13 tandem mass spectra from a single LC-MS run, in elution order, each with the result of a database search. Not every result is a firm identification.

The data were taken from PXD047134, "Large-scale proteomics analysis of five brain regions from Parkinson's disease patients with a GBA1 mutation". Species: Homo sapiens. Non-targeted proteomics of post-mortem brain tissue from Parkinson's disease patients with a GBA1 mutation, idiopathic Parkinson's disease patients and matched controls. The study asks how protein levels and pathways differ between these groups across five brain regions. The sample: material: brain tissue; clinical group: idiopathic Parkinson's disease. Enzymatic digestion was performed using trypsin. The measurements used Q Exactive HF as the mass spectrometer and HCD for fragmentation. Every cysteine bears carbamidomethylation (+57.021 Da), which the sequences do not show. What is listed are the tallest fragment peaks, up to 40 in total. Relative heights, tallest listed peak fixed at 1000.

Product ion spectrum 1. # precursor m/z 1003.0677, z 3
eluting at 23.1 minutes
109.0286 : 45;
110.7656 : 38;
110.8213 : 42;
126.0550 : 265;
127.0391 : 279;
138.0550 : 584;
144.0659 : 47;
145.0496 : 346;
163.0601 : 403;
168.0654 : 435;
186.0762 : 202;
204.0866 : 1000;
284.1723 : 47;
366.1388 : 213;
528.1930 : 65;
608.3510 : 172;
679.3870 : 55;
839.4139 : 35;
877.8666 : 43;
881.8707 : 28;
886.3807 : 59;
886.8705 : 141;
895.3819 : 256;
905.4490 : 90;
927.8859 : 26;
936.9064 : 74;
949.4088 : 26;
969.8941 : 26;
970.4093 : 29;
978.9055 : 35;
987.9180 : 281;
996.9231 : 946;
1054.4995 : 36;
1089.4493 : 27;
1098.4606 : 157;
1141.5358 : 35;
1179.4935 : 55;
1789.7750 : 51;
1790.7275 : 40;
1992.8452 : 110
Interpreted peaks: y(2)+ 284.1723, y(5)+ 608.3510, y(6)+ 679.3870, y(7)+ 839.4139, y(9)+ 1054.4995, y(10)+ 1141.5358, HexNAc fragment oxonium 138.0550, HexNAc fragment oxonium 144.0659, HexNAc-2H2O oxonium 168.0654, HexNAc-H2O oxonium 186.0762, HexNAc oxonium 204.0866, HexHexNAc oxonium 366.1388, Hex2HexNAc oxonium 528.1930, Y0++ 895.3819, Y1++ 996.9231, Y2++ 1098.4606, Y3++ 1179.4935, Y0+ 1789.7750, Y1+ 1992.8452
Best match: ETCSGN(HexNAc2Hex5)SSQCAPNIHK as its M+1 isotope [strong, 90%]
Elemental formula: C115H188N26O63S2
Matched intensity: 66%
Protein: Disintegrin and metalloproteinase domain-containing protein 22 (ADAM22, Q9P0K1)
Organism: Homo sapiens

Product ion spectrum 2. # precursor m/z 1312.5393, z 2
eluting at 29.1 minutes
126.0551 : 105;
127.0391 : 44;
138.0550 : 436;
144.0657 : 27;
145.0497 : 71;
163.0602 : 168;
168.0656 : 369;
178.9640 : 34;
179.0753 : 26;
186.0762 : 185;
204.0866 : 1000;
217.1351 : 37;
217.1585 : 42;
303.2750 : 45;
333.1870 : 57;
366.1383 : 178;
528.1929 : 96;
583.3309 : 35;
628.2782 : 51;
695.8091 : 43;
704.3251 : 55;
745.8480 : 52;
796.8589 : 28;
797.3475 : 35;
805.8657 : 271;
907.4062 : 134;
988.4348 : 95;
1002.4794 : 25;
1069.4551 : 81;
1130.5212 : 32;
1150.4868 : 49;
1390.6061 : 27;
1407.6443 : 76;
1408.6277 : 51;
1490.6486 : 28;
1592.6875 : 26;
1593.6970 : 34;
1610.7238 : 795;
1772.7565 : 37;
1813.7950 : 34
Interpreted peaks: y(3)+ 333.1870, y(5)+ 583.3309, y(10)+ 1130.5212, HexNAc fragment oxonium 138.0550, HexNAc fragment oxonium 144.0657, HexNAc-2H2O oxonium 168.0656, HexNAc-H2O oxonium 186.0762, HexNAc oxonium 204.0866, HexHexNAc oxonium 366.1383, Hex2HexNAc oxonium 528.1929, Y0++ 704.3251, Y1++ 805.8657, Y2++ 907.4062, Y3++ 988.4348, Y4++ 1069.4551, Y5++ 1150.4868, Y0+ 1407.6443, Y1+ 1610.7238, Y2+ 1813.7950
Best match: YN(HexNAc2Hex5)CTATNHIGTR [strong, 90%]
Elemental formula: C103H166N22O55S
Matched intensity: 80%
Protein: Neural cell adhesion molecule 2 (NCAM2, O15394)
Organism: Homo sapiens

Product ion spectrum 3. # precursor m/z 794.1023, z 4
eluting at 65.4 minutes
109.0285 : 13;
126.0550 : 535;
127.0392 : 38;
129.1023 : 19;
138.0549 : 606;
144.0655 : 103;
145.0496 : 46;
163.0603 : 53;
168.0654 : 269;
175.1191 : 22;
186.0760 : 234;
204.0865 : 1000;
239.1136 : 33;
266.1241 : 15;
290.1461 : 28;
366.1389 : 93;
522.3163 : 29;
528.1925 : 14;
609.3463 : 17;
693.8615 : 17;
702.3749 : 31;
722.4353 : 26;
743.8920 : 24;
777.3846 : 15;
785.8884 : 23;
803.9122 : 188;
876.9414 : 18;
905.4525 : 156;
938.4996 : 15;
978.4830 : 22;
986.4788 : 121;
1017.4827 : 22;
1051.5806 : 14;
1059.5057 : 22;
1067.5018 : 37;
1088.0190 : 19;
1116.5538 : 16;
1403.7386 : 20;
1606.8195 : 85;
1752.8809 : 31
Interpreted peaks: y(1)+ 175.1191, y(4)+ 522.3163, y(5)+ 609.3463, y(6)+ 722.4353, y(8)+ 938.4996, y(9)+ 1051.5806, b(2)+ 239.1136, b(10)+ 1116.5538, b(7)-H2O+ 777.3846, HexNAc fragment oxonium 138.0549, HexNAc fragment oxonium 144.0655, HexNAc-2H2O oxonium 168.0654, HexNAc-H2O oxonium 186.0760, HexNAc oxonium 204.0865, HexHexNAc oxonium 366.1389, Hex2HexNAc oxonium 528.1925, Y0++ 702.3749, Y1++ 803.9122, Y1+Fuc++ 876.9414, Y2++ 905.4525, Y2+Fuc++ 978.4830, Y3++ 986.4788, Y4++ 1067.5018, Y0+ 1403.7386, Y1+ 1606.8195, Y1+Fuc+ 1752.8809
Best match: THN(HexNAc4Hex5Fuc1)LTDLSPHLR as its M+1 isotope [strong, 90%]
Elemental formula: C128H210N24O68
Matched intensity: 79%
Protein: Neural cell adhesion molecule L1 (L1CAM, P32004)
Organism: Homo sapiens

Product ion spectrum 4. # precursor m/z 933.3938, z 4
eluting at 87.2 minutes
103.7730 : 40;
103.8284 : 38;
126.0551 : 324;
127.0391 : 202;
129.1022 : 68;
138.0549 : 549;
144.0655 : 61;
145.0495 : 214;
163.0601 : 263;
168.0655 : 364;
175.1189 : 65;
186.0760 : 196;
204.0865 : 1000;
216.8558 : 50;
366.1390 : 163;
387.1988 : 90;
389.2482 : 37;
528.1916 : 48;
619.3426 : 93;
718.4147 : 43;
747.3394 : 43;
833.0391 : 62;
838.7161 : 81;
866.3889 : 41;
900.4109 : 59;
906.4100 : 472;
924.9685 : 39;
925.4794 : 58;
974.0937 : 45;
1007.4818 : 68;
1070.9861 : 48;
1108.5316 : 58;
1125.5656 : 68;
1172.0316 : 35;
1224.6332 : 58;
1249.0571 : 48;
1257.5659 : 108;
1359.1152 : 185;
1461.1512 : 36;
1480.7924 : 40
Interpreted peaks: y(1)+ 175.1189, y(3)+ 389.2482, y(5)+ 619.3426, y(6)+ 718.4147, y(8)+ 1007.4818, y(9)+ 1108.5316, b(7)+ 747.3394, HexNAc fragment oxonium 138.0549, HexNAc fragment oxonium 144.0655, HexNAc-2H2O oxonium 168.0655, HexNAc-H2O oxonium 186.0760, HexNAc oxonium 204.0865, HexHexNAc oxonium 366.1390, Hex2HexNAc oxonium 528.1916, Y0+++ 838.7161, Y1+++ 906.4100, Y2+++ 974.0937, Y0++ 1257.5659, Y1++ 1359.1152
Best match: MDKSDAVSHTGN(HexNAc2Hex5)YTCEVTELTR [strong, 90%]
Elemental formula: C148H240N32O75S2
Matched intensity: 66%
Protein: Leukocyte surface antigen CD47 (CD47, Q08722)
Organism: Homo sapiens

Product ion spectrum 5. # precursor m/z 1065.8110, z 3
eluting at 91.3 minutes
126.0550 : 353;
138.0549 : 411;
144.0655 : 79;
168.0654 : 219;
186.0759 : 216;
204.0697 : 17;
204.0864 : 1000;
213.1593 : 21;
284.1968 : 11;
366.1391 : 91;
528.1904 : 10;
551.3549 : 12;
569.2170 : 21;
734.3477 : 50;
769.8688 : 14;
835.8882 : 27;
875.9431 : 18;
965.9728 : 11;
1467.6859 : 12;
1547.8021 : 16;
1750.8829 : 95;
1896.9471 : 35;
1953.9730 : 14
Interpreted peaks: b(2)+ 213.1593, b(3)+ 284.1968, b(6)+ 551.3549, HexNAc fragment oxonium 138.0549, HexNAc fragment oxonium 144.0655, HexNAc-2H2O oxonium 168.0654, HexNAc-H2O oxonium 186.0759, HexNAc oxonium 204.0864, HexHexNAc oxonium 366.1391, Hex2HexNAc oxonium 528.1904, Y1++ 875.9431, Y0+ 1547.8021, Y1+ 1750.8829, Y1+Fuc+ 1896.9471, Y2+ 1953.9730
Best match: VLAPGIYVCN(HexNAc5Hex3Fuc1)ATNR [strong, 90%]
Elemental formula: C131H215N25O64S
Matched intensity: 82%
Protein: Intercellular adhesion molecule 5 (ICAM5, Q9UMF0)
Organism: Homo sapiens

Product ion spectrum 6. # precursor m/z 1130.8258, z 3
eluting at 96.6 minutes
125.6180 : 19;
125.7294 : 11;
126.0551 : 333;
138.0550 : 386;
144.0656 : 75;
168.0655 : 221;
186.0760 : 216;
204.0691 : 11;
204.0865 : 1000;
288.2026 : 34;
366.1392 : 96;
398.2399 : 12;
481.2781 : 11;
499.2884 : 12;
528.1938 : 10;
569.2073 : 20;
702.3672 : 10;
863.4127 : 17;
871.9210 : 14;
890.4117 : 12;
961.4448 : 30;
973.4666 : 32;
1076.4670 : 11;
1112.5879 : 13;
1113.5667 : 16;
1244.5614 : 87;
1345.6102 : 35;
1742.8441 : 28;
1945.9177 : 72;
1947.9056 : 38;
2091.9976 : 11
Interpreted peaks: y(7)+ 890.4117, y(8)+ 961.4448, y(9)+ 1076.4670, y(11)+ 1244.5614, y(12)+ 1345.6102, b(4)+ 398.2399, b(5)+ 499.2884, b(5)-H2O+ 481.2781, HexNAc fragment oxonium 138.0550, HexNAc fragment oxonium 144.0656, HexNAc-2H2O oxonium 168.0655, HexNAc-H2O oxonium 186.0760, HexNAc oxonium 204.0865, HexHexNAc oxonium 366.1392, Hex2HexNAc oxonium 528.1938, Y0++ 871.9210, Y1++ 973.4666, Y0+ 1742.8441, Y1+ 1945.9177, Y1+Fuc+ 2091.9976
Best match: IGN(HexNAc5Hex3Fuc1)ITPADAGTYYCVK [strong, 90%]
Elemental formula: C141H224N24O69S
Matched intensity: 82%
Protein: Tyrosine-protein phosphatase non-receptor type substrate 1 (SIRPA, P78324)
Organism: Homo sapiens

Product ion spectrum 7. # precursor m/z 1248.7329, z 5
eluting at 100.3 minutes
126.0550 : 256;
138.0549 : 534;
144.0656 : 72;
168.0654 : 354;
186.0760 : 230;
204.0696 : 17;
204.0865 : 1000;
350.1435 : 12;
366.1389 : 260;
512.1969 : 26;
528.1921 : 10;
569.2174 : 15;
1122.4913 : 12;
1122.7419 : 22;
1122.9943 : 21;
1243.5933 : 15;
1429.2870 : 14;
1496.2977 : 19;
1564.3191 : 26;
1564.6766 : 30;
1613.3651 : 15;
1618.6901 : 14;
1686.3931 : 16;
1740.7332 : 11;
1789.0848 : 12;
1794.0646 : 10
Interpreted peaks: none made
Best match: not identified

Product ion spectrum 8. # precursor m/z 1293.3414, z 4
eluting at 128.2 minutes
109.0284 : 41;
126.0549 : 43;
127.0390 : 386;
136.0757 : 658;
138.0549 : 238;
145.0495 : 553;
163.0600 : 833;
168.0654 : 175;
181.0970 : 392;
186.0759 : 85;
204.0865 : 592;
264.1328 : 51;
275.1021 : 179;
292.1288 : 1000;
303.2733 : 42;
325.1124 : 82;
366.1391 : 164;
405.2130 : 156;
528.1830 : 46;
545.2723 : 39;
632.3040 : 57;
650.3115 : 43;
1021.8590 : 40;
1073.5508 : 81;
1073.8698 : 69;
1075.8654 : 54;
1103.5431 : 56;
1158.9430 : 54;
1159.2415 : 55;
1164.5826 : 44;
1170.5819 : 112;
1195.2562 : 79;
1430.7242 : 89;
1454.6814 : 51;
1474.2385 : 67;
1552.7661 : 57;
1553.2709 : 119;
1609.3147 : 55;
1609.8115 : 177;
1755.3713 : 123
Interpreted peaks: none made
Best match: none found

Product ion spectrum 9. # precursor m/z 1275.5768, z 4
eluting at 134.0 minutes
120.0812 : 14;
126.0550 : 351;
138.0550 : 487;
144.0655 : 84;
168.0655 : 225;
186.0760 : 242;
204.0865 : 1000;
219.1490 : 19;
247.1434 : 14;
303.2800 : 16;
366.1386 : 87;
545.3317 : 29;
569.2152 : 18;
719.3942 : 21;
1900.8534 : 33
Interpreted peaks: none made
Best match: no peptide assigned

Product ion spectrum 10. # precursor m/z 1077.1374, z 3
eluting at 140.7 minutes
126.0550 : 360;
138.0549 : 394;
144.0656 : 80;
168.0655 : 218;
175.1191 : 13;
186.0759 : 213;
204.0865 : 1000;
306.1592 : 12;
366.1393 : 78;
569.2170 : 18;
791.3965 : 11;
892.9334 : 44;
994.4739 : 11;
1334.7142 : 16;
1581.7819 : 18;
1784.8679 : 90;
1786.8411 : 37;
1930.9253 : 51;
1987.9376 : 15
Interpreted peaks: none made
Best match: not identified

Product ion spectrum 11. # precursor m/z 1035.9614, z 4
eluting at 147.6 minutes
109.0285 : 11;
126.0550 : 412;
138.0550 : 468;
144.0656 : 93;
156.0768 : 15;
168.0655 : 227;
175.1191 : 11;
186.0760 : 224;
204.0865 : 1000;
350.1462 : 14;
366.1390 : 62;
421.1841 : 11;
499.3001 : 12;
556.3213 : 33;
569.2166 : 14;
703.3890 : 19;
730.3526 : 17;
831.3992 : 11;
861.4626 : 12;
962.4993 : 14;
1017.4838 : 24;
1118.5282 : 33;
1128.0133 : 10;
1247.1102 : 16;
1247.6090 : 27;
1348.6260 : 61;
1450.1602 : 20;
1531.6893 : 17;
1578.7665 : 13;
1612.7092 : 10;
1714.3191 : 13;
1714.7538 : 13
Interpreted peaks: y(1)+ 175.1191, y(4)+ 499.3001, y(5)+ 556.3213, y(6)+ 703.3890, y(8)+ 861.4626, y(9)+ 962.4993, b(6)+ 730.3526, b(7)+ 831.3992, b(8)+ 1017.4838, b(9)+ 1118.5282, b(13)+ 1531.6893, HexNAc fragment oxonium 138.0550, HexNAc fragment oxonium 144.0656, HexNAc-2H2O oxonium 168.0655, HexNAc-H2O oxonium 186.0760, HexNAc oxonium 204.0865, HexHexNAc oxonium 366.1390, Y0++ 1247.1102, Y1++ 1348.6260, Y0++ 13C 1247.6090
Best match: KNNMEITWTPMNATSAFGPNLR with an N-glycan of about 1648 Da, composition not settled [strong, 90%]

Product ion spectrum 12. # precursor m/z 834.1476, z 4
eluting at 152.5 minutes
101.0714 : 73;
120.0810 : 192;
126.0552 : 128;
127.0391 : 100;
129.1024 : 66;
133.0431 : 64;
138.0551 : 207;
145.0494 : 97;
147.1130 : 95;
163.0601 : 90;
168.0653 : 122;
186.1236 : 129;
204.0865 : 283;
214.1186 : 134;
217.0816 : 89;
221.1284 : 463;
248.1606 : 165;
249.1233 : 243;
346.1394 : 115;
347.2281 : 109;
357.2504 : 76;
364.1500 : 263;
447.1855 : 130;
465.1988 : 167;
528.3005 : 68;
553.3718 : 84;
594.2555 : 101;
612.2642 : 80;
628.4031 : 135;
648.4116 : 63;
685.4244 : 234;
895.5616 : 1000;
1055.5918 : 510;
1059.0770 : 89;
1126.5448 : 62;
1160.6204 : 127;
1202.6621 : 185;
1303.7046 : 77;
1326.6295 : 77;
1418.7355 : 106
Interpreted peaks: y(1)+ 147.1130, y(3)+ 357.2504, y(5)+ 553.3718, b(2)+ 214.1186, y(1)-H2O+ 129.1024, a(2)+ 186.1236, HexNAc fragment oxonium 138.0551, HexNAc-2H2O oxonium 168.0653, HexNAc oxonium 204.0865, Y0++ 1059.0770, Y1++ 1160.6204
Best match: VNVVN(HexNAc2Hex5)STLAEVHWDPVPLK [strong, 90%]
Elemental formula: C143H229N27O63
Matched intensity: 21%
Protein: Neuronal cell adhesion molecule (NRCAM, Q92823)
Organism: Homo sapiens

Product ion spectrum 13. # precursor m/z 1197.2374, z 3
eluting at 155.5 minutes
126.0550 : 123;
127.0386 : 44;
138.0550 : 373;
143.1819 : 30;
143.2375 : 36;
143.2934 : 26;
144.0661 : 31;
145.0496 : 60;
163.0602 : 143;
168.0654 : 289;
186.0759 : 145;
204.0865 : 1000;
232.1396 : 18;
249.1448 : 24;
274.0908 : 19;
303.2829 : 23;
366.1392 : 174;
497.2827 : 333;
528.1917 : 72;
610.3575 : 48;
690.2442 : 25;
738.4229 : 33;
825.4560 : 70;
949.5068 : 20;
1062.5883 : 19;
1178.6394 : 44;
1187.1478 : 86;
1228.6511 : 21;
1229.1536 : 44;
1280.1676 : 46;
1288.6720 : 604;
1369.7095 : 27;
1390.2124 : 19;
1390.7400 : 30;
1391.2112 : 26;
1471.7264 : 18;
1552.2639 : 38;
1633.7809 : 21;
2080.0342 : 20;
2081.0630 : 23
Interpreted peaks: y(2)+ 232.1396, y(5)+ 497.2827, y(5)++ 249.1448, y(6)+ 610.3575, y(8)+ 738.4229, y(9)+ 825.4560, b(9)+ 949.5068, b(10)+ 1062.5883, HexNAc fragment oxonium 138.0550, HexNAc fragment oxonium 144.0661, HexNAc-2H2O oxonium 168.0654, HexNAc-H2O oxonium 186.0759, HexNAc oxonium 204.0865, HexHexNAc oxonium 366.1392, Hex2HexNAc oxonium 528.1917, Y0++ 1187.1478, Y1++ 1288.6720, Y2++ 1390.2124, Y4++ 1552.2639
Best match: RIGPGEPLELLCN(HexNAc2Hex5)VSGALPPAGR [strong, 90%]
Elemental formula: C149H249N33O66S
Matched intensity: 80%
Protein: Immunoglobulin superfamily member 8 (IGSF8, Q969P0)
Organism: Homo sapiens